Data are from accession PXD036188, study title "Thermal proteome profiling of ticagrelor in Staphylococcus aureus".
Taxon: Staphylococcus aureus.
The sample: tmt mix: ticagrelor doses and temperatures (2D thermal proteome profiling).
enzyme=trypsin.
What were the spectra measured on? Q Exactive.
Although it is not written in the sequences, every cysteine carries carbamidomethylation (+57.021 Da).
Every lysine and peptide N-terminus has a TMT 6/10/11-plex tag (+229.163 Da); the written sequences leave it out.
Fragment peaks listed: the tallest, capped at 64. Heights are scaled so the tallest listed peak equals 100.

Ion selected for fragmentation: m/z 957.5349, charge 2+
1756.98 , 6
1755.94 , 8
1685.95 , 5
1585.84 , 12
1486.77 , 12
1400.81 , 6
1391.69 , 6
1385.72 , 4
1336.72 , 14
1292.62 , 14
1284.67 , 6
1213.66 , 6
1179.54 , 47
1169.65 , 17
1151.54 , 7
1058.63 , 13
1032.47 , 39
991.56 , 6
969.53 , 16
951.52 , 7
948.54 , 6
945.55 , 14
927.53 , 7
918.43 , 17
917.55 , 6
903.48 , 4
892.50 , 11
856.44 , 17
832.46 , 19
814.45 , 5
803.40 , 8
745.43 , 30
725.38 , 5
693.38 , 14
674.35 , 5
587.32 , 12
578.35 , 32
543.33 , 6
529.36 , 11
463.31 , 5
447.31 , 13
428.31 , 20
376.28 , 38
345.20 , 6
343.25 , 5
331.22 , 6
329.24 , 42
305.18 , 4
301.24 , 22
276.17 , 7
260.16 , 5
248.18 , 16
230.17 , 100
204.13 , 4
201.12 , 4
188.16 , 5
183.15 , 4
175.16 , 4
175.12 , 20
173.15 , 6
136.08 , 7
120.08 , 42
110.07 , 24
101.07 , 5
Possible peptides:
* VVTTN[+0.9840]SILYDMAK (almost certain, 99%)
Formula: C80[13C]8H146N16[15N]2O26S | Backbone bonds with an ion: 12 of 12 | Precursor neutral mass: 1913.055 Da | Order not fixed by the main ion series: none
Assigned peaks:
1756.98 , 6 [none]
1755.94 , 8 [none]
1685.95 , 5 [none]
1585.84 , 12 [y12]
1486.77 , 12 [y11]
1400.81 , 6 [none]
1391.69 , 6 [none]
1385.72 , 4 [y10]
1336.72 , 14 [b10]
1292.62 , 14 [none]
1284.67 , 6 [y9]
1213.66 , 6 [none]
1179.54 , 47 [none]
1169.65 , 17 [y8]
1151.54 , 7 [none]
1058.63 , 13 [b8]
1032.47 , 39 [none]
991.56 , 6 [none]
969.53 , 16 [y6]
951.52 , 7 [y6-H2O]
948.54 , 6 [precursor-H2O++]
945.55 , 14 [b7]
927.53 , 7 [b7-H2O]
918.43 , 17 [none]
917.55 , 6 [a7]
903.48 , 4 [none]
892.50 , 11 [none]
856.44 , 17 [y5]
832.46 , 19 [b6]
814.45 , 5 [b6-H2O]
803.40 , 8 [none]
745.43 , 30 [b5]
725.38 , 5 [none]
693.38 , 14 [y4]
674.35 , 5 [none]
587.32 , 12 [none]
578.35 , 32 [y3]
543.33 , 6 [none]
529.36 , 11 [b3]
463.31 , 5 [none]
447.31 , 13 [y2]
428.31 , 20 [b2]
376.28 , 38 [y1]
345.20 , 6 [none]
343.25 , 5 [none]
331.22 , 6 [none]
329.24 , 42 [b1]
305.18 , 4 [none]
301.24 , 22 [a1]
276.17 , 7 [none]
260.16 , 5 [none]
248.18 , 16 [none]
230.17 , 100 [cleaved tag]
204.13 , 4 [none]
201.12 , 4 [int. VT]
188.16 , 5 [none]
183.15 , 4 [none]
175.16 , 4 [none]
175.12 , 20 [none]
173.15 , 6 [none]
136.08 , 7 [imm. Y]
120.08 , 42 [none]
110.07 , 24 [none]
101.07 , 5 [none]